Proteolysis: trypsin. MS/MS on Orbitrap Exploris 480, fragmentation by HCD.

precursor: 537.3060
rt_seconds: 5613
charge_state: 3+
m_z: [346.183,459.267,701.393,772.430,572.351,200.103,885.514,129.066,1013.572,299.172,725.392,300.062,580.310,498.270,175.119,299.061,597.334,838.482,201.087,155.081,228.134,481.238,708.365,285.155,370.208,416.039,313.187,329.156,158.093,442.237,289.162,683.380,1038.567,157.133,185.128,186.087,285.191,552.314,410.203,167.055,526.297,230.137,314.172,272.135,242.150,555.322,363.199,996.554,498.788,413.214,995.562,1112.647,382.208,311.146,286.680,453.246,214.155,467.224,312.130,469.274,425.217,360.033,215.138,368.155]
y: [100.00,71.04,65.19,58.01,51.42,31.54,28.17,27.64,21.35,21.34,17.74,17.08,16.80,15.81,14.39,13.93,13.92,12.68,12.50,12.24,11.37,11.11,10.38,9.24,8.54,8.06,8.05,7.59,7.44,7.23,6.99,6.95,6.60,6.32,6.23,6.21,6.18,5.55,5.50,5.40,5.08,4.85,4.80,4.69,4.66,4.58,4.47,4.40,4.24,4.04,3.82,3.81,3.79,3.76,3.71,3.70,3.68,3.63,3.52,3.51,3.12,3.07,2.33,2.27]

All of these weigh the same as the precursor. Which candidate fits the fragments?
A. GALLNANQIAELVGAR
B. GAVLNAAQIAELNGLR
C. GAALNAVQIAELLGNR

C fits best.

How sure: 99%
Peak assignments: 346.183 y3; 459.267 y4; 701.393 y6; 772.430 y7; 572.351 y5; 200.103 b3; 885.514 y8; 129.066 b2; 1013.572 y9; 299.172 internal ALN; 725.392 b8; 580.310 b7-17; 498.270 b6; 175.119 y1; 597.334 b7; 838.482 b9; 201.087 internal AE; 228.134 internal LN; 481.238 b6-17; 708.365 b8-17; 285.155 internal NAV; 370.208 internal AALN; 313.187 b4; 329.156 y3-17; 158.093 y1-17; 442.237 y4-17; 289.162 y2; 683.380 y6-18; 1038.567 b11; 157.133 internal AL-28; 185.128 internal AL; 186.087 internal NA; 285.191 a4; 410.203 b5-17; 230.137 y4(2+); 314.172 internal IAE; 272.135 y2-17; 242.150 internal QI; 555.322 y5-17; 996.554 y9-17; 413.214 internal NAVQ; 995.562 y9-18; 1112.647 y10; 286.680 y5(2+); 214.155 internal QI-28